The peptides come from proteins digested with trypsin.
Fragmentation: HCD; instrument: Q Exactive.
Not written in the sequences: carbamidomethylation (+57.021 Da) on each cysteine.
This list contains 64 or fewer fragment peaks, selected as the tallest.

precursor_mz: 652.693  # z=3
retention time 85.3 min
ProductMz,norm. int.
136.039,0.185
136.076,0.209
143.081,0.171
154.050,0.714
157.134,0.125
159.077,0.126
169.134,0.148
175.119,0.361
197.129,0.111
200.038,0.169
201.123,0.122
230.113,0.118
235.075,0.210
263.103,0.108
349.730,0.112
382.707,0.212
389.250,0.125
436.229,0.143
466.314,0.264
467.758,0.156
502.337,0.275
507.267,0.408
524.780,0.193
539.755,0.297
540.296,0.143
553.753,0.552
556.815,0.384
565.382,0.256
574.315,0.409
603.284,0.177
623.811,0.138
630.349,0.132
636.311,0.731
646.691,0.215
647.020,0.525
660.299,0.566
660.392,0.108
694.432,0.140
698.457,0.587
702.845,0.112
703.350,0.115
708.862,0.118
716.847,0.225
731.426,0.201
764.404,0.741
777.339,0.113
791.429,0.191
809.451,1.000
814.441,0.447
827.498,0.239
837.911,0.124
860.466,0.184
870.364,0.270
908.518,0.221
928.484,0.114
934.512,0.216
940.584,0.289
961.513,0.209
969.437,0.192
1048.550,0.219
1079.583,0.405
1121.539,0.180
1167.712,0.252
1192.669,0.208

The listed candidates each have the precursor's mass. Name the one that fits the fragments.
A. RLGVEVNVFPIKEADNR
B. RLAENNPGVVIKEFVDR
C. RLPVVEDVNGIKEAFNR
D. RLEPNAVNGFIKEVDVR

Option C.

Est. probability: 99%
Fragment annotation:
ion	m/z
internal-PV-CO	169.134
y1	175.119
internal-PV	197.129
y6++	382.707
y3	436.229
b4	466.314
y8++	467.758
y4	507.267
y9++	524.780
b10++	540.296
b5	565.382
y10++	574.315
y5	636.311
precursor-H2O+++	646.691
precursor-NH3+++	647.020
b6	694.432
y6	764.404
b7	809.451
y7-NH3	860.466
b8	908.518
y8	934.512
y9	1048.550
b10	1079.583
b11	1192.669
Further peaks fit a co-eluting peptide: SM[+15.9949]PGNTNRDDVHVNILEPVIITR, 4+, precursor 652.34. Ions: b2 235.075, y3 389.250, y4 502.337, y6 698.457, y7 827.498, y8 940.584, y10 1167.712